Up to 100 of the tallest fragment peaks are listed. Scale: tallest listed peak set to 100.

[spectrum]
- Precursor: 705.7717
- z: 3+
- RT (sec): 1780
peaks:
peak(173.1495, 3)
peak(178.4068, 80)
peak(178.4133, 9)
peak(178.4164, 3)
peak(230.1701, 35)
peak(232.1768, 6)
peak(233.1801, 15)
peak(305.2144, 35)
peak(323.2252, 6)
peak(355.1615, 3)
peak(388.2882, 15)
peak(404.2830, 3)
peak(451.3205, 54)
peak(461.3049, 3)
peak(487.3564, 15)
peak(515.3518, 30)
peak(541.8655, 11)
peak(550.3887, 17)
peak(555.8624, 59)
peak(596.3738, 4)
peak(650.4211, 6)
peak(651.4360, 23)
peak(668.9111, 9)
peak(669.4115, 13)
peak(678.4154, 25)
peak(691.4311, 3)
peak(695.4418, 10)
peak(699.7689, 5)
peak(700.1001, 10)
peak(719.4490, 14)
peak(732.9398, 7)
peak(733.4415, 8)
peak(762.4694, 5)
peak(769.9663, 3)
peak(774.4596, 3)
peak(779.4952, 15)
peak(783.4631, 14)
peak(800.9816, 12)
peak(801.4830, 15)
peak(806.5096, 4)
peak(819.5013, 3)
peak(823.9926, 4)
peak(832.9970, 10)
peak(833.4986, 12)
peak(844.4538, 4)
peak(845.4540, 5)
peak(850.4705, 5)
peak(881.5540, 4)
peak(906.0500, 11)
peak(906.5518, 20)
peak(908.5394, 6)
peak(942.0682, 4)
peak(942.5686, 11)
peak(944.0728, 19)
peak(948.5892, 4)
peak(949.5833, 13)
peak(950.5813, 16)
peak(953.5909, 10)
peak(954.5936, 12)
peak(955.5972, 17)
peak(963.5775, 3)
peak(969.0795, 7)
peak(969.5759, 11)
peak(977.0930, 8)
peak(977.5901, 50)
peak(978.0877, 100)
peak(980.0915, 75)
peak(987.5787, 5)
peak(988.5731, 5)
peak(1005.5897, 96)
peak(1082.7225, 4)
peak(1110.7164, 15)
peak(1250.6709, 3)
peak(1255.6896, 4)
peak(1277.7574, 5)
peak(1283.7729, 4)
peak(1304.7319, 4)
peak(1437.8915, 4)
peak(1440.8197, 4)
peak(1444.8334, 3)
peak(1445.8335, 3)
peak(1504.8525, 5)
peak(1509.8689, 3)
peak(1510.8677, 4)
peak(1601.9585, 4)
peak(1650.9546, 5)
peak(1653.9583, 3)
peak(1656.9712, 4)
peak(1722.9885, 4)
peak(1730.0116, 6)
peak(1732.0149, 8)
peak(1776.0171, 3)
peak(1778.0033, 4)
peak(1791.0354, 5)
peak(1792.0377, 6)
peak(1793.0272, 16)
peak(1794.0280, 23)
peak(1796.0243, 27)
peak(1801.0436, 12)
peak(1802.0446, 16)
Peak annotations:
mz,ion
451.32,y1
550.39,y2
651.44,y3
779.50,y4
908.54,y5
1005.59,y6
1437.89,y7
719.45,y7++
800.98,y8++
515.35,b2
678.42,b3
1110.72,b4
555.86,b4++
668.91,b6++
732.94,b7++
783.46,b8++
833.00,b9++
762.47,y4-NH3
987.58,y6-H2O
988.57,y6-NH3
774.46,b8-H2O++
823.99,b9-H2O++
487.36,a2
650.42,a3
1082.72,a4
699.77,parent-H2O+++
700.10,parent-NH3+++
355.16,int. PEQ
806.51,int. IYK[TMTpro]P
305.21,intact tag
669.41,b6++ M+1
733.44,b7++ M+1
801.48,y8++ M+1
833.50,b9++ M+1
ID: [TMTpro]-PIYK[TMTpro]PEQTVK[TMTpro] (99%)
Mods: a TMTpro tag on the N-terminus, a TMTpro tag on K4 and a TMTpro tag on K10
Elemental formula: C80[13C]21H166N16[15N]6O25
Monoisotopic mass: 2114.2921 Da
Error: +0.5 ppm
Share of listed intensity explained: 41%
Bonds covered: 8 of 9
Species: Bos taurus
Neutral mass: 2114.293 Da
Stretches of unproven order: P1-I2

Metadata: Species of origin: Homo sapiens. Conditions of this sample: strain: HCT116; material: cell lysate; extract: soluble fraction after 48-58 °C heat gradient; multiplexed treatments: water control, O-acetyl-ADP-ribose, ADP-ribose, nicotinamide, NAD, AMP (1 mM each). The digest was prepared with trypsin. The fragmentation method was HCD, and the measurements were made on Orbitrap Fusion Lumos.